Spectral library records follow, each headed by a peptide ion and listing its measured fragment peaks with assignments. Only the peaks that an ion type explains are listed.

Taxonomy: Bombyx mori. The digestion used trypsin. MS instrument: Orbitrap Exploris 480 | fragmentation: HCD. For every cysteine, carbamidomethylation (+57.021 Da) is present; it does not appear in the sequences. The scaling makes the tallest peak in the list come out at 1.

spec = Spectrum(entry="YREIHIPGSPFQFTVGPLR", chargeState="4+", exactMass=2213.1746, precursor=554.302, MZ=[442.28, 812.44, 175.12, 541.35, 527.28, 642.40, 699.36, 518.27, 288.20, 784.45, 350.18, 242.12, 406.72, 385.26, 425.25, 614.30, 524.25, 224.10, 713.37, 373.19, 1053.55], ab=[1.00, 0.96, 0.84, 0.67, 0.66, 0.56, 0.53, 0.52, 0.32, 0.29, 0.28, 0.26, 0.21, 0.20, 0.19, 0.18, 0.17, 0.17, 0.16, 0.15, 0.14], assignment=["y_4", "b_6", "y_1", "y_5", "b_9++", "y_6", "b_5", "b_9-H2O++", "y_2", "a_6", "b_5++", "int PGS", "b_6++", "y_3", "y_4-NH3", "int PGSPFQ", "int FQFT", "int PGS-H2O", "b_12++", "int PFQ", "b_9"])
Certainty: 0.99

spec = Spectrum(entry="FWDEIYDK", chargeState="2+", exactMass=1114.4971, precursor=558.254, MZ=[120.08, 147.11, 159.09, 129.10, 782.36, 136.08, 306.16, 425.20, 130.09, 262.14, 358.16, 968.44, 667.33, 538.28, 431.15, 334.15], ab=[1.00, 0.40, 0.34, 0.33, 0.24, 0.19, 0.18, 0.18, 0.15, 0.12, 0.10, 0.08, 0.07, 0.05, 0.05, 0.05], assignment=["immonium F", "y_1", "immonium W", "y_1-H2O", "y_6", "immonium Y", "a_2", "y_3", "y_1-NH3", "y_2", "int DEI", "y_7", "y_5", "y_4", "int WDE", "b_2"])
Certainty: 0.99

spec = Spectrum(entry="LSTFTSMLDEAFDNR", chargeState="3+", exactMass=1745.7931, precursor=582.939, MZ=[289.16, 175.12, 551.26, 622.30, 866.37, 751.34, 404.19, 217.14, 245.08, 245.13, 201.12, 173.13, 158.09, 221.13, 979.45, 229.12, 272.14, 733.33, 284.16, 217.08, 276.13, 249.12, 316.11, 183.11], ab=[1.00, 0.86, 0.74, 0.68, 0.62, 0.41, 0.35, 0.29, 0.26, 0.24, 0.19, 0.18, 0.17, 0.17, 0.16, 0.16, 0.16, 0.15, 0.14, 0.12, 0.11, 0.11, 0.11, 0.08], assignment=["y_2", "y_1", "y_4", "y_5", "y_7", "y_6", "y_3", "int ML-CO", "int DE", "int ML", "b_2", "a_2", "y_1-NH3", "int TF-CO", "y_8", "int LD", "y_2-NH3", "y_6-H2O", "b_3-H2O", "int DE-CO", "y_4++", "int TF", "int DEA", "b_2-H2O"])
Certainty: 0.99

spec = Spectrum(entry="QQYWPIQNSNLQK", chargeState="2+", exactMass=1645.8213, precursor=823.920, MZ=[1041.57, 159.09, 257.13, 240.10, 420.19, 239.11, 402.18, 1227.65, 403.16, 831.43, 1024.55, 703.38, 588.26, 589.24, 183.15, 814.41, 339.20, 944.52, 350.15, 322.16, 589.34, 654.32, 257.16, 502.30, 275.17, 211.14, 798.39, 453.25, 388.26, 1210.63], ab=[1.00, 0.54, 0.40, 0.30, 0.26, 0.26, 0.23, 0.19, 0.19, 0.16, 0.15, 0.14, 0.13, 0.12, 0.11, 0.10, 0.09, 0.08, 0.07, 0.07, 0.06, 0.06, 0.06, 0.05, 0.05, 0.05, 0.04, 0.04, 0.04, 0.04], assignment=["y_9", "immonium W", "b_2", "b_2-NH3", "b_3", "b_2-H2O", "b_3-H2O", "y_10", "b_3-NH3", "y_7", "y_9-NH3", "y_6", "b_4-H2O", "b_4-NH3", "int PI-CO", "y_7-NH3", "int PIQ", "y_8", "int YW", "int YW-CO", "y_5", "int PIQNSN", "y_2-H2O", "y_4", "y_2", "int PI", "b_6-H2O", "int PIQN", "y_3", "y_10-NH3"])
Certainty: 0.99